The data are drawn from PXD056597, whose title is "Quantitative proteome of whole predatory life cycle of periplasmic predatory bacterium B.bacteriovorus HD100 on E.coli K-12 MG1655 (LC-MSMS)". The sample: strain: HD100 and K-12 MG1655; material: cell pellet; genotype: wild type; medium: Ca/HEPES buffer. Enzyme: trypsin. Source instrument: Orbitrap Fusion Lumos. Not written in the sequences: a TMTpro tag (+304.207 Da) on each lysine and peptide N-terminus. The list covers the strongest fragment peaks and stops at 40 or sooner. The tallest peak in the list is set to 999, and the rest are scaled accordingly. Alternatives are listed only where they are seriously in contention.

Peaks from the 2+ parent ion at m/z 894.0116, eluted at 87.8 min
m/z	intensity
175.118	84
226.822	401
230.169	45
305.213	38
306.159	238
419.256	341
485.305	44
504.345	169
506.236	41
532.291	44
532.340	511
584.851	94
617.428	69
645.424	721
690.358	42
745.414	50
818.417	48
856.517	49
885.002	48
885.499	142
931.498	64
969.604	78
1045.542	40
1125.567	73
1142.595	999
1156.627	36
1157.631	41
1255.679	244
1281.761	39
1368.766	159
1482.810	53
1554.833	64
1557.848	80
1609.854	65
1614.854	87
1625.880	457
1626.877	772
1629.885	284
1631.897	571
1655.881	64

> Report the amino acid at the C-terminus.
Arginine, symbol R.

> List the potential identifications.
#1 NIIPNLQALAEMR, very strong, 99%

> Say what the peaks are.
175.118 -> y1, 305.213 -> cleaved tag, 306.159 -> y2, 419.256 -> b1, 504.345 -> a2, 506.236 -> y4, 532.340 -> b2, 617.428 -> a3, 645.424 -> b3, 690.358 -> y6, 818.417 -> y7, 856.517 -> b5, 885.002 -> precursor-18^2, 885.499 -> precursor-17^2, 931.498 -> y8, 969.604 -> b6, 1045.542 -> y9, 1125.567 -> y10-17, 1142.595 -> y10, 1255.679 -> y11, 1368.766 -> y12

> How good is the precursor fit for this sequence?
-0.5 ppm, based on a calculated m/z of 894.0121.